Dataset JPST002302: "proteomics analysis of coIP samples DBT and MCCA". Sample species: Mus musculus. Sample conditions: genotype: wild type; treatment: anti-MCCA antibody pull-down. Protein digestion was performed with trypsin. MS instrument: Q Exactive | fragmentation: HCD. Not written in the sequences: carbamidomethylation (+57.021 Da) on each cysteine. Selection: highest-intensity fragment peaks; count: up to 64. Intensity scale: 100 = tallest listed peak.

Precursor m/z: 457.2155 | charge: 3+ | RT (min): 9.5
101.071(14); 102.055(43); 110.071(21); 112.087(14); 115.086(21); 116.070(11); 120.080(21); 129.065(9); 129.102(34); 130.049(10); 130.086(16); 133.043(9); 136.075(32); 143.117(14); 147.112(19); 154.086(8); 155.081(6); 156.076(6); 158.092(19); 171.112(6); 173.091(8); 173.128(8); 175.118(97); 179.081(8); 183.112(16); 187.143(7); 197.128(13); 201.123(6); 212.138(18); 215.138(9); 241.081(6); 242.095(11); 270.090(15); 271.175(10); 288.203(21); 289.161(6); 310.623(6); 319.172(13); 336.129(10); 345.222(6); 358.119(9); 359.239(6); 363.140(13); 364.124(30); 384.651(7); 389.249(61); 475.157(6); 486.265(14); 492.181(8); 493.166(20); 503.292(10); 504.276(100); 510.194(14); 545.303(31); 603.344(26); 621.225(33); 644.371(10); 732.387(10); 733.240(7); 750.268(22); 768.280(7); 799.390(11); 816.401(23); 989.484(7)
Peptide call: (ac)-SNHEEEVNTLR (confidence 0.90)
Modified residues: acetylation on the N-terminus | Calculated mass: 1368.6270 Da | Error: -1.7 ppm | Share of listed intensity explained: 45% | Backbone bonds with an ion: 8 of 10 | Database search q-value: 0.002 | Order not shown by the fragments: N2-H3
Peak assignments: a1 102.055; Imm-H 110.071; Imm-R-NH3 112.087; b1 130.049; y1-NH3 158.092; y1 175.118; int(TL-CO) 187.143; int(TL-H2O) 197.128; int(TL) 215.138; y2-NH3 271.175; y2 288.203; b3-H2O 363.140; b3-NH3 364.124; y3 389.249; y4-NH3 486.265; b4-H2O 492.181; b4-NH3 493.166; y4 503.292; b4 510.194; b5-H2O 621.225; b6-H2O 750.268; b6 768.280; y8 989.484